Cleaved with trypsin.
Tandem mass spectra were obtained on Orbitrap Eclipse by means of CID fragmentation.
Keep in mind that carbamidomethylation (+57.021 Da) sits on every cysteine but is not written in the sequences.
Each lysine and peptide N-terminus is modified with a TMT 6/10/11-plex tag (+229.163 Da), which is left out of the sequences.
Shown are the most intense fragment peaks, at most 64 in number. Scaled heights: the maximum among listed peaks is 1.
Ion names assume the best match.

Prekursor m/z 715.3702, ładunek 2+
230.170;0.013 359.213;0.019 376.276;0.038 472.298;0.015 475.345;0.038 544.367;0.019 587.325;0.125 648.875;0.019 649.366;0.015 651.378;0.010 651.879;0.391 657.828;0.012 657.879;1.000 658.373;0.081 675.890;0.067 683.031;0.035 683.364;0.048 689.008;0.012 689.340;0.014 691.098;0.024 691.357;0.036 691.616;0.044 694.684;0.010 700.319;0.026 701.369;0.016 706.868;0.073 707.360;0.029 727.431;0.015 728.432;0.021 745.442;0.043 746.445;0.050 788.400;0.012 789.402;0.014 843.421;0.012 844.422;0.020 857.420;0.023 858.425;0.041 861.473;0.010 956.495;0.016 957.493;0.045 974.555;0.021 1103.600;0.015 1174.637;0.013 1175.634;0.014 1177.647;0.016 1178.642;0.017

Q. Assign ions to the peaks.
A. y_1+ +K = 376.276; y_2+ +V = 475.345; y_5+ +NSS[+79.9663] = 843.421; b_1+ +E = 359.213; b_2+ +L = 472.298; b_3+ +D = 587.325; b_4+ +N = 701.369; b_5+ +S = 788.400; y_3-H3PO4+ = 544.367; y_5-H3PO4+ = 745.442; b_6-H3PO4+ = 857.420; b_7-H3PO4+ = 956.495; tag ion = 230.170

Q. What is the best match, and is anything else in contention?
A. ELDNSS[+79.9663]VK, probability 98%

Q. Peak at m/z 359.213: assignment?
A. The ion at m/z 359.213 is b_1+, corresponding to the first residue (E), charge 1+.

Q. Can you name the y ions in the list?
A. y1, y2 and y5.

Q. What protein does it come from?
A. Mediator of RNA polymerase II transcription subunit 17, putative (PF3D7_0520200, Q8I3Q8), residues 294 to 301.

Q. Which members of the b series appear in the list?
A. b1, b2, b3, b4 and b5.